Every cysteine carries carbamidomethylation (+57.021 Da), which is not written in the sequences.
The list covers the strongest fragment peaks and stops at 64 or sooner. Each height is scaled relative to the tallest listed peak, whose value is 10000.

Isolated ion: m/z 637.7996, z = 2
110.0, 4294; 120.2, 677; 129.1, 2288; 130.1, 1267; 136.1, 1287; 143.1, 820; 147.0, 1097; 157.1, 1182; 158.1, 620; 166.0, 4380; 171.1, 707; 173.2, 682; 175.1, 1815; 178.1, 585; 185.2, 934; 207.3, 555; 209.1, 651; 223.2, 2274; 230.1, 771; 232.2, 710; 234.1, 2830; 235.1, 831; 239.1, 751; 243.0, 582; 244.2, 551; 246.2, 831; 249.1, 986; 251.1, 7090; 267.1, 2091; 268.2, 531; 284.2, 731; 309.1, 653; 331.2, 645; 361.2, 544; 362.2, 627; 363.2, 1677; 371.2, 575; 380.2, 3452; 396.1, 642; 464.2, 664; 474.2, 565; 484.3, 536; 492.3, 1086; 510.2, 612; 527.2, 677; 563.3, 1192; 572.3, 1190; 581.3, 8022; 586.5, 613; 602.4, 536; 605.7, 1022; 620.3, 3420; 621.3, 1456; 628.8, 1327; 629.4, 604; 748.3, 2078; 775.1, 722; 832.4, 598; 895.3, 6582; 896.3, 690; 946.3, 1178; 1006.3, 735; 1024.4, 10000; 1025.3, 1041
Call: IHEFQQEMGR (confidence 0.99)
Modified residues: none; Elemental formula: C54H83N17O17S; Theoretical neutral mass: 1273.5874 Da; Precursor error: -2.1 ppm; Bond coverage: 9 of 9; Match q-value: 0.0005; Neutral mass: 1273.585 Da
Ion assignments:
- 175.1: y1
- 232.2: y2
- 363.2: y3
- 492.3: y4
- 620.3: y5
- 748.3: y6
- 895.3: y7
- 1024.4: y8
- 581.3: y9++
- 251.1: b2
- 380.2: b3
- 527.2: b4
- 157.1: y1-H2O
- 474.2: y4-H2O
- 602.4: y5-H2O
- 1006.3: y8-H2O
- 572.3: y9-H2O++
- 362.2: b3-H2O
- 223.2: a2
- 628.8: parent-H2O++
- 110.0: imm H
- 120.2: imm F
- 621.3: y5 M+1
- 896.3: y7 M+1
- 1025.3: y8 M+1

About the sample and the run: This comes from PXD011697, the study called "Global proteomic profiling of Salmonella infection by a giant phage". Sampled organism(s): Salmonella phage SPN3US. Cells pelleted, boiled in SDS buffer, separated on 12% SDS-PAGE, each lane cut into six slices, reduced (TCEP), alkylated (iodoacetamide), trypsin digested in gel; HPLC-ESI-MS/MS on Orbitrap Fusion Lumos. Conditions of this sample: material: cells; medium: M9CA medium with glucose. Protease used: trypsin. Spectra from Orbitrap Fusion Lumos. Fragment m/z values are accurate only to about 0.5.